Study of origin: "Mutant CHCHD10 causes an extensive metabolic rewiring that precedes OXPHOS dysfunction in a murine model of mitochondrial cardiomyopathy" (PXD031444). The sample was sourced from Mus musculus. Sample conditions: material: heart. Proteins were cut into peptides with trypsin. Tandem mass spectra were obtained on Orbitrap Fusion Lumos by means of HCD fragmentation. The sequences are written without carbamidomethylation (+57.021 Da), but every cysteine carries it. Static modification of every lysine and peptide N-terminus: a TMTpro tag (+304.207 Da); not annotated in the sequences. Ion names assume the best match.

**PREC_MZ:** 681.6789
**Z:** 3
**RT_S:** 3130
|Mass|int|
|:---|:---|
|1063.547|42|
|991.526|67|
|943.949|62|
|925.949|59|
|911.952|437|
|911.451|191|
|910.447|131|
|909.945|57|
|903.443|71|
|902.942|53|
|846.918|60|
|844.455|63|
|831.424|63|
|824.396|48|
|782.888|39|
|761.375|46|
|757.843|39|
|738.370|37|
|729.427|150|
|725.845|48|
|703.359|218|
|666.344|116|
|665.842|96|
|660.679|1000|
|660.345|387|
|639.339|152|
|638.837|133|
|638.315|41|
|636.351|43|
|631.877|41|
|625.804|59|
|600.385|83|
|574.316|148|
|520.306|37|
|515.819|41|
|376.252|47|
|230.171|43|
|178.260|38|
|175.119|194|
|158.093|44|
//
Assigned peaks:
y1-NH3: 158.093
y1: 175.119
b1: 376.252
y9²⁺: 574.316
y5: 600.385
b3: 638.315
y10²⁺: 638.837
y10²⁺ iso1: 639.339
parent-CH4SO³⁺: 660.345
y11²⁺: 703.359
y6: 729.427
b10²⁺: 757.843
y7: 844.455
b13-H2O²⁺: 925.949
y8: 991.526
Putative IDs:
1. AM(ox)DEERFDEAIQLR: 0.99
Modified residues: oxidation on M2
Elemental formula: C80[13C]7H140N22[15N]2O30S
Precursor mass error: +4.2 ppm
Backbone bonds with an ion: 10 of 13
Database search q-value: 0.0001
Organism: Mus musculus
Neutral mass: 2042.015 Da
Order not shown by the fragments: M2-D3, I11-L13